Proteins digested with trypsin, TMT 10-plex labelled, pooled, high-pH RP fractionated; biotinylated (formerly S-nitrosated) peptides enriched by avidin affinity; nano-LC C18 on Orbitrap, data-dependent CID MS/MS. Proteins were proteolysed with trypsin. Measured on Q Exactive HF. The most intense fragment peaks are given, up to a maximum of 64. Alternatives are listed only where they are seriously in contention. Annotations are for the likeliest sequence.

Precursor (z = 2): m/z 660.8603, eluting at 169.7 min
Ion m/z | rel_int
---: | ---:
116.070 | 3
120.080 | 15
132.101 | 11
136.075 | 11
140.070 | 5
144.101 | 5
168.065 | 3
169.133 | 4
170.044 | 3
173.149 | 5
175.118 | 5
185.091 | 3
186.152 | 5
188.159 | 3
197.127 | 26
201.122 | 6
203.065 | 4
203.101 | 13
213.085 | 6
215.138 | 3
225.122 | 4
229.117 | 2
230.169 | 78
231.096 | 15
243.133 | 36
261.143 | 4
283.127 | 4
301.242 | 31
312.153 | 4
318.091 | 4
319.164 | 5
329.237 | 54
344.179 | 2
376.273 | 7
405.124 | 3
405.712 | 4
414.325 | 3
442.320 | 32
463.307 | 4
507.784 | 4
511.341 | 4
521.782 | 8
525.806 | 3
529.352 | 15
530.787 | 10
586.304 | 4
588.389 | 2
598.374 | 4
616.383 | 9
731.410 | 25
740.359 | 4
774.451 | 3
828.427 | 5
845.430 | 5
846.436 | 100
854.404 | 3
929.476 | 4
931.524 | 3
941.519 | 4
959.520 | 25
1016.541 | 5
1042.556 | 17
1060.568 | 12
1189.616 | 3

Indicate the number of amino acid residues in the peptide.
10 residues in total.

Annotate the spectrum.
{"y1": 132.101, "int(LT-H2O)": 197.127, "int(IS)": 201.122, "int(SD)": 203.065, "int(TE-CO)": 203.101, "int(TE-H2O)": 213.085, "int(LT)": 215.138, "int(DL)": 229.117, "tag ion": 230.169, "int(TE)": 231.096, "y2-H2O": 243.133, "y2": 261.143, "a1": 301.242, "int(SDD)": 318.091, "b1": 329.237, "y3-H2O": 344.179, "int(SSDD)": 405.124, "a2": 414.325, "b2": 442.320, "b3-H2O": 511.341, "b3": 529.352, "a4": 588.389, "b4-H2O": 598.374, "b4": 616.383, "b5": 731.410, "b6-H2O": 828.427, "b6": 846.436, "a7": 931.524, "b7": 959.520, "b8-H2O": 1042.556, "b8": 1060.568, "b9": 1189.616}

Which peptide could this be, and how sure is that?
(tmt)-VISSDDLTEL (0.90)